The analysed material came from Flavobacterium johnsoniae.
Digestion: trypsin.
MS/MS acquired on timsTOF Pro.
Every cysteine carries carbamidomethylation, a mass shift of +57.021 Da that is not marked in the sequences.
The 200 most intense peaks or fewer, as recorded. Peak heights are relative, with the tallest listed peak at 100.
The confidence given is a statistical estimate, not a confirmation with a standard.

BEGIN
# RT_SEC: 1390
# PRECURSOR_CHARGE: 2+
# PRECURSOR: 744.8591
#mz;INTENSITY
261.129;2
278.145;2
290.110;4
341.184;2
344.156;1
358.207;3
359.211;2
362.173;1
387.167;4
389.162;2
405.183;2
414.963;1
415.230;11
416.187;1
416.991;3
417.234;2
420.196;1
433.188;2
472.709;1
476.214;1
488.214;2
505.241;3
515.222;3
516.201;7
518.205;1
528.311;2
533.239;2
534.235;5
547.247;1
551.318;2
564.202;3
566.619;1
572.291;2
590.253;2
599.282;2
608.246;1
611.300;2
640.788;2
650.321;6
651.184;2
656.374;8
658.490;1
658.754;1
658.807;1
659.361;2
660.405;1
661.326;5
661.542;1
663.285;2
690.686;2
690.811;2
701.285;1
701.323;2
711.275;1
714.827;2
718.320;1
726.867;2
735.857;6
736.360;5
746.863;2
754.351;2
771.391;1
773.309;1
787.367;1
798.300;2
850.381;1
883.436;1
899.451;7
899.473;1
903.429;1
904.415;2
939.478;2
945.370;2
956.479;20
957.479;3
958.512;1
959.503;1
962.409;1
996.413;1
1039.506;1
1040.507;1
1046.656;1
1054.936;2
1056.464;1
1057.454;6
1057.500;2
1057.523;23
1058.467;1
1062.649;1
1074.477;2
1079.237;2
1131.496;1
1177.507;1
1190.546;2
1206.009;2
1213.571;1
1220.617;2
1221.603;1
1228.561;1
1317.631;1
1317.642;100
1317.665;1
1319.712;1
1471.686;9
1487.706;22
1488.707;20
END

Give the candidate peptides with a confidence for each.
* GNPYTGQDQIGPNK, confident

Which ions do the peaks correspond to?
341.184 [y3-NH3+] | 358.207 [y3+] | 415.230 [y4+] | 476.214 [NPYT internal] | 505.241 [a5+] | 515.222 [b5-H2O+] | 516.201 [b5-NH3+] | 528.311 [y5+] | 533.239 [b5+] | 547.247 [PYTGQ internal] | 590.253 [b6+] | 650.321 [y12-H2O++] | 656.374 [y6+] | 701.285 [b7-NH3+] | 718.320 [b7+] | 735.857 [precursor-H2O++] | 736.360 [precursor-H2O++ 13C] | 771.391 [y7+] | 899.451 [y8+] | 956.479 [y9+] | 957.479 [y9+ 13C] | 1039.506 [y10-H2O+] | 1040.507 [y10-H2O+ 13C] | 1056.464 [b10-H2O+] | 1057.454 [b10-NH3+] | 1057.523 [y10+] | 1058.467 [b10-NH3+ 13C] | 1074.477 [b10+] | 1131.496 [b11+] | 1228.561 [b12+] | 1317.642 [y12+] | 1488.707 [precursor+]